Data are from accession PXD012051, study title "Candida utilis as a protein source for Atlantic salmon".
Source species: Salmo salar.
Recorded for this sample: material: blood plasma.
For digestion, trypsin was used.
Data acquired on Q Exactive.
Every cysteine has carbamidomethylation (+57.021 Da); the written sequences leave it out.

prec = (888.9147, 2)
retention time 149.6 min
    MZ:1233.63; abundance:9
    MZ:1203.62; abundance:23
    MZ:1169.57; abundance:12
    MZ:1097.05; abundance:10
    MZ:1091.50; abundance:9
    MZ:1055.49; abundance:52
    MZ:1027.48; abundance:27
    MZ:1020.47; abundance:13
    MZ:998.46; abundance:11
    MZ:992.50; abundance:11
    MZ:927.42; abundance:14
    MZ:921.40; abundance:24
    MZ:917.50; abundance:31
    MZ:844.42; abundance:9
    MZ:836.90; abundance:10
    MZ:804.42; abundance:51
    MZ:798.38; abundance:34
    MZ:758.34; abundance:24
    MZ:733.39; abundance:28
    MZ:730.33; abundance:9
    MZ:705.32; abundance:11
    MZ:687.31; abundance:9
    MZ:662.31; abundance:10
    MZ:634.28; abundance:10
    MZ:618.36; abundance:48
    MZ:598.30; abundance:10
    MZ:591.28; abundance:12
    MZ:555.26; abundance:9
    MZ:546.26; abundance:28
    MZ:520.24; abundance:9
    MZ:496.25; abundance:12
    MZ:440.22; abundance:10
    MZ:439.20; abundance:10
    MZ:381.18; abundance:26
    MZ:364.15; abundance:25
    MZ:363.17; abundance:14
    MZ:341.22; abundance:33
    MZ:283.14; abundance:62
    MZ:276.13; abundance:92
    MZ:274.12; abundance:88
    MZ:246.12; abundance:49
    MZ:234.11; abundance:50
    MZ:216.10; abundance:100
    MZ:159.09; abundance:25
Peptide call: SWLNAADYVAAAYFQS
Assignment confidence: 0.90
Other candidates: none found
Molecular formula: C83H113N19O25 | Mass error: -0.4 ppm | Protein match: Protein LEG1 homolog (LOC106607754, A0A1S3S853)
Assignments: {"y2 +QS": 234.11, "y3 +F": 381.18, "b2 +SW": 274.12, "b7": 758.34, "b8 +Y": 921.40, "b9 +V": 1020.47, "b10 +A": 1091.50, "y2-H2O": 216.10, "y3-H2O": 363.17, "y3-NH3": 364.15, "b5-NH3": 555.26, "a2": 246.12, "immonium W": 159.09}